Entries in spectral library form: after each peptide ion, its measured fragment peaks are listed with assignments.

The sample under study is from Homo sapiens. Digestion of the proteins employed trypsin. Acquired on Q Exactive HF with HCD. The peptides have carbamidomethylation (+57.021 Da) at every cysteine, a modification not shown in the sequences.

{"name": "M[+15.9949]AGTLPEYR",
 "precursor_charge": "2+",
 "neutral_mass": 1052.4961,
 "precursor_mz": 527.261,
 "mz": [74.061, 84.045, 84.082, 86.061, 86.097, 87.056, 101.071, 102.056, 104.071, 110.072, 115.087, 120.082, 127.087, 129.103, 130.086, 136.076, 143.119, 147.113, 155.083, 157.133, 158.093, 159.076, 169.135, 171.077, 175.120, 191.086, 201.123, 212.103, 219.080, 227.103, 240.098, 254.152, 276.102, 282.643, 325.188, 335.172, 338.184, 353.182, 359.138, 377.149, 409.213, 426.229, 444.234, 458.734, 462.240, 467.227, 472.231, 486.249, 495.262, 518.262, 518.750, 519.261, 547.256, 564.281, 648.317, 677.365, 778.415, 817.438, 818.419, 835.435, 837.422, 906.479, 907.460, 916.454],
 "height": [334, 133, 215, 56, 693, 39, 71, 94, 38, 238, 43, 112, 240, 229, 73, 219, 116, 91, 127, 42, 57, 39, 39, 44, 295, 683, 41, 97, 431, 41, 114, 40, 68, 82, 50, 54, 417, 68, 153, 90, 38, 43, 43, 153, 41, 50, 41, 57, 133, 44, 48, 49, 113, 999, 40, 208, 166, 66, 44, 600, 39, 148, 69, 225],
 "ion": ["T immonium", "E-H2O immonium", "", "", "L/I immonium", "", "", "E immonium", "", "", "", "", "", "", "", "Y immonium", "", "", "b2-CH4SO", "", "y1-NH3", "GT internal", "", "", "y1", "a2", "", "b3-CH4SO", "b2", "PE internal", "", "", "b3", "y4(2+)", "", "", "y2", "", "b4-H2O", "b4", "y7-H2O(2+)", "", "", "", "", "y3", "", "", "p-CH4SO(2+)", "", "p-NH3(2+)", "", "y4-NH3", "y4", "", "y5", "y6", "", "", "y7", "", "y8", "", ""]}
How sure: near certain

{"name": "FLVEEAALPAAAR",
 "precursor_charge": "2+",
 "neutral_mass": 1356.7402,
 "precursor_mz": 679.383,
 "mz": [101.072, 102.056, 110.072, 112.075, 120.082, 129.103, 136.076, 143.119, 147.114, 156.078, 159.094, 171.149, 173.130, 175.121, 183.114, 185.164, 197.130, 199.145, 199.182, 200.141, 201.124, 213.163, 215.142, 227.177, 228.137, 229.119, 233.167, 242.152, 243.137, 259.093, 261.161, 314.172, 342.208, 358.163, 360.229, 372.177, 417.247, 438.278, 485.286, 488.274, 598.374, 613.336, 659.351, 661.348, 669.409, 670.392, 699.416, 740.447, 741.440, 748.402, 772.432, 813.459, 814.448, 819.436, 869.490, 924.453, 928.486, 932.530, 998.533, 1015.513, 1097.606, 1098.593, 1114.615, 1160.645],
 "height": [170, 229, 399, 163, 999, 279, 269, 216, 216, 158, 333, 410, 248, 511, 133, 196, 189, 224, 160, 235, 490, 161, 286, 142, 136, 543, 782, 151, 310, 175, 877, 595, 258, 131, 140, 225, 153, 217, 847, 224, 320, 172, 139, 150, 527, 177, 362, 519, 188, 906, 289, 177, 192, 670, 529, 147, 145, 234, 760, 181, 402, 180, 148, 164],
 "ion": ["", "E immonium", "", "", "F immonium", "", "", "", "", "", "", "", "", "y1", "", "", "", "", "", "", "", "", "", "", "", "", "a2", "", "", "", "b2", "", "", "VEE internal", "b3", "", "", "", "y5", "", "y6", "", "", "", "y7", "", "", "y8", "", "", "", "", "", "", "y9", "", "", "", "y10", "", "y11", "", "", ""]}
How sure: near certain